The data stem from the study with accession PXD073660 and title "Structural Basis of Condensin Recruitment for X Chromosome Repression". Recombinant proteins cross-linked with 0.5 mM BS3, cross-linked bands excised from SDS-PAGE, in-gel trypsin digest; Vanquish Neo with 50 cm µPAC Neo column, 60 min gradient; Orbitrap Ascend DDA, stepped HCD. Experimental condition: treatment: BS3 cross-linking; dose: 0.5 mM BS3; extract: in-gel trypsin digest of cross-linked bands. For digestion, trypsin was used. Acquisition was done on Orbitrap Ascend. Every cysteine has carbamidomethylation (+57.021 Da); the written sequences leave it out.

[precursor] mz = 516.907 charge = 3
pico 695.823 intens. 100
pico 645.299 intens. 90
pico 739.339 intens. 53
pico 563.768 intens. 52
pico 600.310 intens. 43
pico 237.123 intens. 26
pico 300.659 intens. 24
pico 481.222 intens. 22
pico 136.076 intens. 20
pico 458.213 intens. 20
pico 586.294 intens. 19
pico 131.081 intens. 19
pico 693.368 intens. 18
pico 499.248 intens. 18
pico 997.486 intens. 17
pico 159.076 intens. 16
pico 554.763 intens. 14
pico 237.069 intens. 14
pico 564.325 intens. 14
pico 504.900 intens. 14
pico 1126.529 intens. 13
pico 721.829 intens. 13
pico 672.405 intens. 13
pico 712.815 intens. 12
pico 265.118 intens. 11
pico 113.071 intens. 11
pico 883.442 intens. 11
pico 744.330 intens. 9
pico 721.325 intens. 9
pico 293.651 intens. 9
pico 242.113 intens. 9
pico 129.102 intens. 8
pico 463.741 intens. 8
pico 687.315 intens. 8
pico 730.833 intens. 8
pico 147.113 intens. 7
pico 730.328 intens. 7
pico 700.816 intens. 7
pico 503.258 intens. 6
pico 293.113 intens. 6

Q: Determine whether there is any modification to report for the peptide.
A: Yes. Present: oxidation to kynurenine on W7.

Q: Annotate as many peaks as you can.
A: 147.11 [y(1) +K], 564.33 [y(4) +NRF], 693.37 [y(5) +E], 883.44 [y(6) +W[+3.9949]], 997.49 [y(7) +N], 499.25 [y(7)++], 1126.53 [y(8) +E], 563.77 [y(8)++], 645.30 [y(9)++ +Y], 695.82 [y(10)++ +T], 739.34 [y(11)++ +S], 159.08 [b(2) +AS], 129.10 [y(1)-H2O], 554.76 [y(8)-H2O++], 687.32 [y(10)-NH3++], 730.33 [y(11)-H2O++], 730.83 [y(11)-NH3++], 242.11 [b(3)-H2O], 131.08 [a(2)], 237.12 [int(TY-CO)], 265.12 [int(TY)], 293.11 [int(YE)], 136.08 [Imm-Y]

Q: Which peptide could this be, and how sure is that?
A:
  ASTYENW[+3.9949]ENRFK | high, 90%

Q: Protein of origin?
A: Condensin complex subunit 1 (dpy-28, Q9U2M1), residues 97 to 108.